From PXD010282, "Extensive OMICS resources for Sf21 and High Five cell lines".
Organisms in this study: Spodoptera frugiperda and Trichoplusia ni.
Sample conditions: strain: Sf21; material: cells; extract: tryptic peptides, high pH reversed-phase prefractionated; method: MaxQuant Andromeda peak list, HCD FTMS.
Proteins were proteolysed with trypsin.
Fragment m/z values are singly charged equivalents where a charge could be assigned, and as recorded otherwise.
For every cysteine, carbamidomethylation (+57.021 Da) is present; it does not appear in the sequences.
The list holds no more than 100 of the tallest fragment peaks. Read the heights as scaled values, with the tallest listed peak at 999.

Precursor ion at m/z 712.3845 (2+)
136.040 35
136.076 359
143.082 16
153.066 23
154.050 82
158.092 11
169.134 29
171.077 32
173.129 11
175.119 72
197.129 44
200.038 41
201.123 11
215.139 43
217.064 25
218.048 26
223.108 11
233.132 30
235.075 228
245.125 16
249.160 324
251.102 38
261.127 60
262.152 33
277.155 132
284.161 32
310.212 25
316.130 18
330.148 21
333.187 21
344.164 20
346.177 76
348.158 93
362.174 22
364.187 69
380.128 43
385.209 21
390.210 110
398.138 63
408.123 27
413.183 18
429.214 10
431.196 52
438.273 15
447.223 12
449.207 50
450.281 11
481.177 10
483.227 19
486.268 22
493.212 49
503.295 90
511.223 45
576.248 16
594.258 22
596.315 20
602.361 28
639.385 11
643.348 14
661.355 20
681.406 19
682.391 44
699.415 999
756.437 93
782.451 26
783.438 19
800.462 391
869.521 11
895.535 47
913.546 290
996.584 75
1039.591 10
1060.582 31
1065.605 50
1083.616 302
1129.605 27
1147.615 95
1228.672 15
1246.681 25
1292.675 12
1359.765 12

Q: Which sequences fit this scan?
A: IYSM[Oxidation]LTPVLGASR
Certainty: almost certain

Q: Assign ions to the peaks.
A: {"imm Y": 136.076, "y1-17": 158.092, "internal-PV-28": 169.134, "y1": 175.119, "internal-PV": 197.129, "internal-LT": 215.139, "internal-SM[Oxidation]-18": 217.064, "internal-YS-28": 223.108, "internal-M[Oxidation]L-28": 233.132, "internal-SM[Oxidation]": 235.075, "y2-17": 245.125, "a2": 249.160, "internal-YS": 251.102, "internal-M[Oxidation]L": 261.127, "y2": 262.152, "b2": 277.155, "internal-PVL": 310.212, "internal-SM[Oxidation]L-18": 330.148, "y3": 333.187, "internal-M[Oxidation]LT-18": 344.164, "b3-18": 346.177, "internal-SM[Oxidation]L": 348.158, "internal-M[Oxidation]LT": 362.174, "b3": 364.187, "internal-YSM[Oxidation]-18": 380.128, "y4": 390.210, "internal-YSM[Oxidation]": 398.138, "internal-PVLGA": 438.273, "b4-64": 447.223, "internal-SM[Oxidation]LT": 449.207, "a4": 483.227, "y5-17": 486.268, "b4-18": 493.212, "y5": 503.295, "b4": 511.223, "y6": 602.361, "b6-64": 661.355, "y7-18": 681.406, "y7-17": 682.391, "y7": 699.415, "y8-18": 782.451, "y8-17": 783.438, "y8": 800.462, "y9-18": 895.535, "y9": 913.546, "y10-64": 996.584, "y10": 1060.582, "y11-64": 1083.616, "y11-18": 1129.605, "y11": 1147.615, "y12-64": 1246.681, "y12-18": 1292.675}